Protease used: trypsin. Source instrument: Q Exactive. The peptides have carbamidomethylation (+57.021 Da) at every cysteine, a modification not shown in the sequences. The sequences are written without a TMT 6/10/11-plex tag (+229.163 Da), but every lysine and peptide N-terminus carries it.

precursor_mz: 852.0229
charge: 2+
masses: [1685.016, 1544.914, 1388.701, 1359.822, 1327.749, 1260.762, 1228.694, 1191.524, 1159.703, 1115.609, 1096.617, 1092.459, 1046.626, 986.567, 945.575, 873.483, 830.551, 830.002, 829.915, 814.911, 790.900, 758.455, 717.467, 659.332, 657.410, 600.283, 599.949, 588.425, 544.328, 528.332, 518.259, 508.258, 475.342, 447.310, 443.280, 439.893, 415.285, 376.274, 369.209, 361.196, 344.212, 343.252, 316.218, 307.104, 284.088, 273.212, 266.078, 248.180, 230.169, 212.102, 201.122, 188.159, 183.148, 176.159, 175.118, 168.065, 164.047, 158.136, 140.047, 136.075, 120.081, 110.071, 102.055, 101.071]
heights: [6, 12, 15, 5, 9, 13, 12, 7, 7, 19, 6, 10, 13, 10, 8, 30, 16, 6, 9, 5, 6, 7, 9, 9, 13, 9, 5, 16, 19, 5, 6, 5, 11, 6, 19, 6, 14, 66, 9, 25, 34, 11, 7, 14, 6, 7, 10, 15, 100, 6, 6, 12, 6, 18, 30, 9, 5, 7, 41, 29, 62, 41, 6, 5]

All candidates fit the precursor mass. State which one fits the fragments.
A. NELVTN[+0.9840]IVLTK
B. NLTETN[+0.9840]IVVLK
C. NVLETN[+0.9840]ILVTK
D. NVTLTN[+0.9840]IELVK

Candidate D, NVTLTN[+0.9840]IELVK. Matched b and y ions stand at 4 for A, 6 for B, 6 for C and 20 for D.

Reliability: 0.99
Ion assignments: tag ion 230.17, y1+ 376.27, b1+ 344.21, b6+ 873.48, b3+ 544.33, b2+ 443.28, b8+ 1115.61, y3+ 588.43, y5+ 830.55, a2+ 415.29, y7+ 1046.63, b4+ 657.41, y9+ 1260.76, b9+ 1228.69, y2+ 475.34, b7+ 986.57, b10+ 1327.75, y4+ 717.47, y6+ 945.58, a1+ 316.22, b5+ 758.46, y8+ 1159.70, immonium E 102.06, y10+ 1359.82